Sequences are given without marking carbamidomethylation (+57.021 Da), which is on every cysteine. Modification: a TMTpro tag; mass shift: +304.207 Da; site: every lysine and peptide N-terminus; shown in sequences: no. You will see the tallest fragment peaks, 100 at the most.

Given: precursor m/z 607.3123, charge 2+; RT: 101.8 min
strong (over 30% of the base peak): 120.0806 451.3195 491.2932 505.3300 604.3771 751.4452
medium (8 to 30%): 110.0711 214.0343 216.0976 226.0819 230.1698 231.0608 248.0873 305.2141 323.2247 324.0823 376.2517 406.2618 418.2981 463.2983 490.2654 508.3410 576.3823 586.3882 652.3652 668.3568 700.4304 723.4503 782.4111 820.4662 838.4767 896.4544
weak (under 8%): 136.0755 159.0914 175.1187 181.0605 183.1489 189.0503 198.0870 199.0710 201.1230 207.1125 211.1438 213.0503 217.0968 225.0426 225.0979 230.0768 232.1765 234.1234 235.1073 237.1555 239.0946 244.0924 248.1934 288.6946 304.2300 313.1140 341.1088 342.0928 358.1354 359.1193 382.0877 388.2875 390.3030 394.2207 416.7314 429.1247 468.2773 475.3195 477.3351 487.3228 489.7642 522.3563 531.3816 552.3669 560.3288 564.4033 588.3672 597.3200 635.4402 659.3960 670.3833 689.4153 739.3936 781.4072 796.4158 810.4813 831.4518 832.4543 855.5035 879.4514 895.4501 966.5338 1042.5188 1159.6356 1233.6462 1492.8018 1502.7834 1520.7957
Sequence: WIFSQND [90%]
Modifications: only the fixed ones
Formula: C50[13C]7H81N11[15N]2O16
Precursor mass error: +0.1 ppm
Matched intensity: 42%
Bond coverage: 5 of 6
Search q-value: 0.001
Measured neutral mass: 1212.610 Da
Order not fixed by the main ion series: N6-D7
Fragment ions: 120.0806 = immonium F, 159.0914 = immonium W, 230.0768 = y2-H2O, 231.0608 = y2-NH3, 248.0873 = y2, 305.2141 = cleaved tag, 358.1354 = y3-H2O, 359.1193 = y3-NH3, 463.2983 = a1, 491.2932 = b1, 576.3823 = a2, 604.3771 = b2, 723.4503 = a3, 751.4452 = b3, 810.4813 = a4, 820.4662 = b4-H2O, 838.4767 = b4, 966.5338 = b5

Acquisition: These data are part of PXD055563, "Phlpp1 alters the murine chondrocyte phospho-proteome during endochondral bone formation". In terms of species, the sample is from Mus musculus. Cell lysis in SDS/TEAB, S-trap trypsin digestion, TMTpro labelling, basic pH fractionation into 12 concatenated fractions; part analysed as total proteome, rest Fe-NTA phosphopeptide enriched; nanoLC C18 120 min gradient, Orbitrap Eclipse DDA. The sample: material: chondrocytes; extract: total protein (unenriched); fraction: 01. Digestion protease: trypsin.